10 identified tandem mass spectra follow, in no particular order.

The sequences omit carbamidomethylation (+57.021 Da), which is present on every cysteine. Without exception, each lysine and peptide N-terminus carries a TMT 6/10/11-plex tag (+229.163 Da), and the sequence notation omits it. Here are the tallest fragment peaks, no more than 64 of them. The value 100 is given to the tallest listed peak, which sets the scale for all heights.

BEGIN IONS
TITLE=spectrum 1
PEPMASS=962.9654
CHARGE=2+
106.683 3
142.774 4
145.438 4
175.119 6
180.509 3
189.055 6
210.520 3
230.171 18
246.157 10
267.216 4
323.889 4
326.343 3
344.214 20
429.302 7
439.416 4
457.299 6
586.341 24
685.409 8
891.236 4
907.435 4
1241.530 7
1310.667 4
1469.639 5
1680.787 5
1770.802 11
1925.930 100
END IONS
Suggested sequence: NLEVSSCVGSGGSSEAR
Match probability: 90%
Cleavages seen: 6 of 16 | Source protein: 182 kDa tankyrase-1-binding protein (TNKS1BP1, Q9C0C2) | Location: 1169-1185 | Measured neutral mass: 1923.916 Da
Marked peaks: 586.341 is b3, 344.214 is b1, 230.171 is whole tag, 246.157 is y2, 685.409 is b4, 429.302 is a2, 457.299 is b2, 175.119 is y1

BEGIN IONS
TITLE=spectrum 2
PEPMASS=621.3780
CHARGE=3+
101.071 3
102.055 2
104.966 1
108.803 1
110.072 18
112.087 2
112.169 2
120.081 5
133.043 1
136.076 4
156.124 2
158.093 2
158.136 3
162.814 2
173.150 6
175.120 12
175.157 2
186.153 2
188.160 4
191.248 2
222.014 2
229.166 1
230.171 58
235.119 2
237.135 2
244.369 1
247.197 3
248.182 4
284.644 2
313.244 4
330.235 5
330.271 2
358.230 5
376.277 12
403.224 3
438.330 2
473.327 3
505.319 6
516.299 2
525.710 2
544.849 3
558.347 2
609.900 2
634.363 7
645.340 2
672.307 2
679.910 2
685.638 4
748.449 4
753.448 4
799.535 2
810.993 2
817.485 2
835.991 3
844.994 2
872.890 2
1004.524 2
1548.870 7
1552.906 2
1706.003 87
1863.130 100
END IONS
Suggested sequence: QSAEKLIEEK
Match probability: 90%
Cleavages seen: 7 of 9 | Source protein: Nucleolar RNA helicase 2 (DDX21, Q9NR30) | Location: 596-605 | Measured neutral mass: 1861.112 Da
Marked peaks: 230.171 is whole tag, 376.277 is y1, 634.363 is y3, 505.319 is y2, 358.230 is b1, 330.235 is a1, 101.071 is Imm-Q, 558.347 is b6^2, 645.340 is b4, 102.055 is Imm-E, 516.299 is b3

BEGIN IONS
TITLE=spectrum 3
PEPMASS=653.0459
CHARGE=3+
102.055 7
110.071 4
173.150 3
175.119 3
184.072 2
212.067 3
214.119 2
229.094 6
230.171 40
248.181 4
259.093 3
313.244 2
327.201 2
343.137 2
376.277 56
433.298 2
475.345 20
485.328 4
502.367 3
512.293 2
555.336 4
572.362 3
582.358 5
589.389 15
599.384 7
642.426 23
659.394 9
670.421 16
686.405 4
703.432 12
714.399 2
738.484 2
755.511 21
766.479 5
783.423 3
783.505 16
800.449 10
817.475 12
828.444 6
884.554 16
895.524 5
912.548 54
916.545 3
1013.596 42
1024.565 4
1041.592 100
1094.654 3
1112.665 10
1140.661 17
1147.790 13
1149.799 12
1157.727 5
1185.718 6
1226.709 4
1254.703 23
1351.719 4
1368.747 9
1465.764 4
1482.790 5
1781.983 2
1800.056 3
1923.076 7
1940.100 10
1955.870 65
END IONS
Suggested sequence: RVNAIEEVNNNVK
Match probability: 99%
Cleavages seen: 10 of 12 | Source protein: ADP-ribosylation factor-binding protein GGA1 (GGA1, Q9UJY5) | Location: 214-226 | Measured neutral mass: 1956.116 Da
Marked peaks: 1041.592 is b7, 376.277 is y1, 912.548 is b6, 1013.596 is a7, 230.171 is whole tag, 1254.703 is b9, 642.426 is a4, 755.511 is a5, 475.345 is y2, 1140.661 is b8, 783.505 is b5, 884.554 is a6, 670.421 is b4, 589.389 is y3, 817.475 is y5, 703.432 is y4, 1112.665 is a8, 800.449 is y5-NH3, 1368.747 is b10, 599.384 is b3, 102.055 is Imm-E, 229.094 is int. NN, 1482.790 is b11, 582.358 is b3-NH3, 766.479 is b5-NH3, 895.524 is b6-NH3, 1465.764 is b11-NH3, 686.405 is y4-NH3, 1226.709 is a9, 1024.565 is b7-NH3, 1351.719 is b10-NH3, 916.545 is y6, 572.362 is y3-NH3, 259.093 is int. EE, 327.201 is b4-NH3^2, 512.293 is b7-H2O^2, 214.119 is int. VN, 343.137 is int. NNN

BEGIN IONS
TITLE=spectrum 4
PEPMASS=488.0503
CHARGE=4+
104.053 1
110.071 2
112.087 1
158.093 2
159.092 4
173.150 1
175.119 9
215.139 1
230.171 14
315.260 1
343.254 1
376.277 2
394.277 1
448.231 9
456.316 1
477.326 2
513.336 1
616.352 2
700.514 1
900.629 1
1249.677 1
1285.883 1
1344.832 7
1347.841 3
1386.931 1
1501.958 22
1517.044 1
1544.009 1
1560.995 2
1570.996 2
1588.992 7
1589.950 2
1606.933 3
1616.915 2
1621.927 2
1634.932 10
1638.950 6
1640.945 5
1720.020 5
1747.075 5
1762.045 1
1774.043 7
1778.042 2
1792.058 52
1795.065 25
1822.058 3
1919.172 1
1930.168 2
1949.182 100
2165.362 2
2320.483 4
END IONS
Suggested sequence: IKSLEKDSWR
Match probability: 99%
Cleavages seen: 8 of 9 | Source protein: Cingulin (CGN, Q9P2M7) | Location: 1149-1158 | Measured neutral mass: 1948.172 Da
Marked peaks: 1949.182 is parent, 1501.958 is b7, 230.171 is whole tag, 448.231 is y3, 175.119 is y1, 1588.992 is b8, 159.092 is Imm-W, 1606.933 is y9, 1560.995 is a8, 158.093 is y1-NH3, 343.254 is b1, 900.629 is b4, 700.514 is b2, 394.277 is b3^2, 1386.931 is b6, 112.087 is Imm-R-NH3, 315.260 is a1, 1249.677 is y8

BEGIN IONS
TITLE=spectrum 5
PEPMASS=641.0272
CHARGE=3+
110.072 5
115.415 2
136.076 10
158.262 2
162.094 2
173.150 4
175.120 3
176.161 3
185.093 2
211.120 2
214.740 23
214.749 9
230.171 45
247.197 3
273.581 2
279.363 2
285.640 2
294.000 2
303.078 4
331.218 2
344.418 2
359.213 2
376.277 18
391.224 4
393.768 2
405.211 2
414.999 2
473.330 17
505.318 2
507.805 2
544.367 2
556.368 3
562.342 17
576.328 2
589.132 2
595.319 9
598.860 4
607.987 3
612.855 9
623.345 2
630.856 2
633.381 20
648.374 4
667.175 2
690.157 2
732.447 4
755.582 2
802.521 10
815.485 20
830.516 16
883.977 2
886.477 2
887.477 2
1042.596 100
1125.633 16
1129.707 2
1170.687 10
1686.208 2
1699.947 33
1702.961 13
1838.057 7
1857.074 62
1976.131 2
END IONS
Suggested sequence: EKNPDM(+15.99)VAGEK
Match probability: 99%
Cleavages seen: 8 of 10 | Source protein: Eukaryotic translation initiation factor 2 subunit 2 (EIF2S2, P20042) | Location: 189-199 | Measured neutral mass: 1920.060 Da
Marked peaks: 1042.596 is b5, 230.171 is whole tag, 633.381 is y4, 815.485 is y6-CH4SO, 376.277 is y1, 562.342 is y3, 1125.633 is b6-CH4SO, 830.516 is b3, 802.521 is a3, 595.319 is b6^2, 732.447 is y5, 359.213 is b1, 331.218 is a1, 505.318 is y2

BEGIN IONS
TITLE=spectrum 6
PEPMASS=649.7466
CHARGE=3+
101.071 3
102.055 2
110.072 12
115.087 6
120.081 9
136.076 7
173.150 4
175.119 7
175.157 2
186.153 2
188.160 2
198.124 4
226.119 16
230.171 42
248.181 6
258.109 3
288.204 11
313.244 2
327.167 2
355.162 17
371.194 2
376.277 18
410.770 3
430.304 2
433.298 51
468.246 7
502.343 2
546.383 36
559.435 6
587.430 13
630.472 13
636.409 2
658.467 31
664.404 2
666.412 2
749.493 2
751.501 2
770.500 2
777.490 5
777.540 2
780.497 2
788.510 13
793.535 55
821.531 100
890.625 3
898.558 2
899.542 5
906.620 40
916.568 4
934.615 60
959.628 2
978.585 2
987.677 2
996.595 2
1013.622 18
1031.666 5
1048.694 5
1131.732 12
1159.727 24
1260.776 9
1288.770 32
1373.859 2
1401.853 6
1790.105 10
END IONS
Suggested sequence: KAYLPQELLGK
Match probability: 99%
Cleavages seen: 10 of 10 | Source protein: Small ribosomal subunit protein mS29 (DAP3, P51398) | Location: 321-331 | Measured neutral mass: 1946.218 Da
Marked peaks: 821.531 is b3, 934.615 is b4, 793.535 is a3, 433.298 is y2, 230.171 is whole tag, 906.620 is a4, 546.383 is y3, 1288.770 is b7, 658.467 is b2, 1159.727 is b6, 1013.622 is y7, 376.277 is y1, 355.162 is int. PQE, 226.119 is int. PQ, 587.430 is b1, 788.510 is y5, 630.472 is a2, 1131.732 is a6, 1260.776 is a7, 136.076 is Imm-Y, 468.246 is int. LPQE, 1401.853 is b8, 559.435 is a1, 1031.666 is b5, 899.542 is y6-NH3, 198.124 is int. PQ-CO, 916.568 is y6, 258.109 is int. QE, 101.071 is Imm-Q, 770.500 is y5-H2O, 996.595 is y7-NH3, 371.194 is int. QEL, 102.055 is Imm-E, 898.558 is y6-H2O, 1373.859 is a8

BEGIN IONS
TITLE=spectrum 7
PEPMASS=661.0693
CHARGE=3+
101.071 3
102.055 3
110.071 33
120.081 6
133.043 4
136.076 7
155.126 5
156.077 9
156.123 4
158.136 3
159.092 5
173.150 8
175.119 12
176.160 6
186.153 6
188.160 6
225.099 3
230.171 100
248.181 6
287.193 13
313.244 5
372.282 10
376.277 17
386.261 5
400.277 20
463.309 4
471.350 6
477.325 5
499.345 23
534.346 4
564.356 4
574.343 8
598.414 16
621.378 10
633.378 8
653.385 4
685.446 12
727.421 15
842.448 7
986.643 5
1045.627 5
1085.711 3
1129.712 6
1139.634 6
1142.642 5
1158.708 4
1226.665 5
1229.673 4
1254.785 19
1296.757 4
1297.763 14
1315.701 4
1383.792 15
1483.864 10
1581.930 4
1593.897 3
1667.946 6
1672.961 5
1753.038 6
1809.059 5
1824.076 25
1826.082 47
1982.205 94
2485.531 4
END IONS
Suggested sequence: GLVVSPKDYSTK
Match probability: 99%
Cleavages seen: 10 of 11 | Source protein: Thioredoxin-like protein 4A (TXNL4A, P83876) | Location: 128-139 | Measured neutral mass: 1980.186 Da
Marked peaks: 230.171 is whole tag, 499.345 is b3, 400.277 is b2, 1254.785 is b8, 376.277 is y1, 598.414 is b4, 727.421 is y4, 1383.792 is y8, 287.193 is b1, 685.446 is b5, 372.282 is a2, 842.448 is y5, 136.076 is Imm-Y, 471.350 is a3, 477.325 is y2, 1581.930 is y10, 564.356 is y3, 1296.757 is y7

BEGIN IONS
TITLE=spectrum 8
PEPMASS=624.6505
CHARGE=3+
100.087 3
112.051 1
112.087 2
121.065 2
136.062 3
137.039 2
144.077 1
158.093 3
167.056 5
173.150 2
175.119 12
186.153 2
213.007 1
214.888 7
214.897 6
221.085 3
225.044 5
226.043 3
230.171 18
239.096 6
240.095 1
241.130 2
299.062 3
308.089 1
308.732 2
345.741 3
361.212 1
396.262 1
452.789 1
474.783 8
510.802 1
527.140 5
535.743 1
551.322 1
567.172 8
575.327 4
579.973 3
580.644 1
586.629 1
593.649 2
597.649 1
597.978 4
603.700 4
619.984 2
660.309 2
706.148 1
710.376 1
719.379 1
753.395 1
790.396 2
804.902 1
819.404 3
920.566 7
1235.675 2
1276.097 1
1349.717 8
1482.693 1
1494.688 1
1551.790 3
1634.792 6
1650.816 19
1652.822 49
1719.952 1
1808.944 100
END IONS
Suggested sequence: MKTEAESNSNM(+15.99)R
Match probability: 90%
Cleavages seen: 5 of 11 | Source protein: Pericentriolar material 1 protein (PCM1, Q15154) | Location: 1530-1541 | Measured neutral mass: 1870.930 Da
Marked peaks: 230.171 is whole tag, 175.119 is y1, 1349.717 is b8, 474.783 is b4^2, 158.093 is y1-NH3, 1235.675 is b7, 112.087 is Imm-R-NH3, 660.309 is y6-CH4SO, 361.212 is b1

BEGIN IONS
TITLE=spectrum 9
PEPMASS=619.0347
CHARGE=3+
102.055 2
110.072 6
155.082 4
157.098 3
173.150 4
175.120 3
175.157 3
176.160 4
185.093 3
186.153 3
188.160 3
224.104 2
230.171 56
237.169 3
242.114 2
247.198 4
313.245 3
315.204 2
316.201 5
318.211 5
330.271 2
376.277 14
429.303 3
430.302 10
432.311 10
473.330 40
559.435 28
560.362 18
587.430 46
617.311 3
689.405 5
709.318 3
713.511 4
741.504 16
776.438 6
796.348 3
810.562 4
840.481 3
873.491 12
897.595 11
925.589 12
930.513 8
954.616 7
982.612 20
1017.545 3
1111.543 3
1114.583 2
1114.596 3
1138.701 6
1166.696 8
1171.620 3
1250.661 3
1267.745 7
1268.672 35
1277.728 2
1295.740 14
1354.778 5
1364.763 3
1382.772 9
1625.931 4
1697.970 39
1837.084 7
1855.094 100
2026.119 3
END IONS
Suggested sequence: KPGPSGPSESPK
Match probability: 99%
Cleavages seen: 11 of 11 | Source protein: Chromosome alignment-maintaining phosphoprotein 1 (CHAMP1, Q96JM3) | Location: 498-509 | Measured neutral mass: 1854.082 Da
Marked peaks: 1855.094 is parent, 230.171 is whole tag, 587.430 is b1, 473.330 is y2, 1268.672 is y11, 559.435 is a1, 982.612 is b6, 560.362 is y3, 741.504 is b3, 376.277 is y1, 1295.740 is b9, 873.491 is y6, 925.589 is b5, 897.595 is a5, 1382.772 is b10, 930.513 is y7, 1166.696 is b8, 1267.745 is a9, 954.616 is a6, 1138.701 is a8, 776.438 is y5, 689.405 is y4, 1354.778 is a10, 155.082 is int. PG, 713.511 is a3, 1250.661 is y11-H2O, 237.169 is y2^2, 1017.545 is y8, 157.098 is int. PS-CO, 1114.596 is y9, 185.093 is int. PS, 1171.620 is y10, 1364.763 is b10-H2O, 1277.728 is b9-H2O, 224.104 is int. GPS-H2O, 102.055 is Imm-E, 242.114 is int. GPS

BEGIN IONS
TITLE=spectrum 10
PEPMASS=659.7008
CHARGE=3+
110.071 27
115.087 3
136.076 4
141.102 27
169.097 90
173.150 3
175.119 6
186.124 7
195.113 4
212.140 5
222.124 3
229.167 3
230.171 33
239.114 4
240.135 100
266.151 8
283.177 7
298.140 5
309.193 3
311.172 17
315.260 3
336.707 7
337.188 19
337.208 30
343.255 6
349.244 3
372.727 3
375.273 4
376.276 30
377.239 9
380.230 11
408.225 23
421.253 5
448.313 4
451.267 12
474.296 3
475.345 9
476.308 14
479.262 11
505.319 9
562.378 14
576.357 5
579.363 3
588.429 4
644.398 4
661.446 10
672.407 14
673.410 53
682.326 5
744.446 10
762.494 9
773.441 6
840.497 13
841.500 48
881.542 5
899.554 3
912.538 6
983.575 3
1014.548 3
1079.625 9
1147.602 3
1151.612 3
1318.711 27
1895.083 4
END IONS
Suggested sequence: FVPAEM(+15.99)GTHTVSVK
Match probability: 99%
Cleavages seen: 10 of 13 | Source protein: Filamin-A (FLNA, P21333) | Location: 2202-2215 | Measured neutral mass: 1976.081 Da
Marked peaks: 230.171 is whole tag, 376.276 is y1, 110.071 is Imm-H, 562.378 is y3, 476.308 is b2, 661.446 is y4, 762.494 is y5, 377.239 is b1, 475.345 is y2, 773.441 is b5, 881.542 is y6-H2O, 644.398 is b4, 448.313 is a2, 1014.548 is b8-CH4SO, 349.244 is a1, 899.554 is y6, 983.575 is y7-NH3, 1151.612 is b9-CH4SO

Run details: Organism: Homo sapiens. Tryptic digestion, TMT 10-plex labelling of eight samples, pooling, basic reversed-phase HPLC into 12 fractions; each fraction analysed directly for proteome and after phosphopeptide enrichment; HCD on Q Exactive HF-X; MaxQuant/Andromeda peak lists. The protease here was trypsin. The measurements were made on Q Exactive HF-X. These are deconvoluted peaks, so an ion of higher charge, the precursor included, can appear at its 1+ m/z.